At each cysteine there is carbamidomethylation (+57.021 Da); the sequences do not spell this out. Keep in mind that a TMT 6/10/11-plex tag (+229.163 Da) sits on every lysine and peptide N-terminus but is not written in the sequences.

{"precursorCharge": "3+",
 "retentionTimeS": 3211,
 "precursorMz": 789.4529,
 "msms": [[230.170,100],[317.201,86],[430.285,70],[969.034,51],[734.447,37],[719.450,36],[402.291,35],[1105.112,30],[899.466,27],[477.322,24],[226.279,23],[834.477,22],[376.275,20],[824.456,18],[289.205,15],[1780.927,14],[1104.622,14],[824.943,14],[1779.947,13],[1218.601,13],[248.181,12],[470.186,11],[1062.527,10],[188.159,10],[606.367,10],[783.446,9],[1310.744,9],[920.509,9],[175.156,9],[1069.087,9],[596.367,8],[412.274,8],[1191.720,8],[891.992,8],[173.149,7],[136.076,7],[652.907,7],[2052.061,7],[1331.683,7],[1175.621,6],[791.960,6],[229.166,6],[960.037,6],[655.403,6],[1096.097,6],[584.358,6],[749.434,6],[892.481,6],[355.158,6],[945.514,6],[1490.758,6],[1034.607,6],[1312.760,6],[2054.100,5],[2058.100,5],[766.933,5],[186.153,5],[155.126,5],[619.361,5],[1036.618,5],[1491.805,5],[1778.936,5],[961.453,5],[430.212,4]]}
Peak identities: 136.076 immonium Y, 230.170 cleaved tag, 289.205 a1+, 317.201 b1+, 355.158 int. PGAE, 376.275 y1+, 402.291 a2+, 412.274 b2-H2O+, 430.285 b2+, 470.186 int. PGAED, 477.322 y2+, 584.358 b4+, 596.367 y6++, 606.367 y3+, 652.907 y7++, 655.403 b5+, 719.450 y4+, 734.447 y8++, 749.434 int. DYIK, 766.933 b10++, 783.446 prec-H2O+++, 791.960 y9++, 824.456 b11++, 834.477 y5+, 891.992 y11++, 899.466 b7+, 920.509 y12++, 945.514 b13++, 960.037 y13-H2O++, 969.034 y13++, 1062.527 b8+, 1175.621 b9+, 1191.720 y6+
Suggested sequence: SLPGAEDYIKDLETK [0.99]
Theoretical neutral mass: 2365.3349 Da | Backbone bonds with an ion: 14 of 14 | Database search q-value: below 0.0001 | Protein: Cartilage-associated protein (CRTAP, O75718) | Position in protein: 190-204

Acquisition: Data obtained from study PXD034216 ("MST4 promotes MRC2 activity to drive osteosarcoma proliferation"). Organism of origin: Homo sapiens. Experimental condition: strain: SaOS-2; material: osteosarcoma cells; tmt mix: MST4 overexpression and empty vector control, three replicates each. Digestion protease: trypsin. Fragmentation was carried out by HCD, with Orbitrap Fusion as the instrument.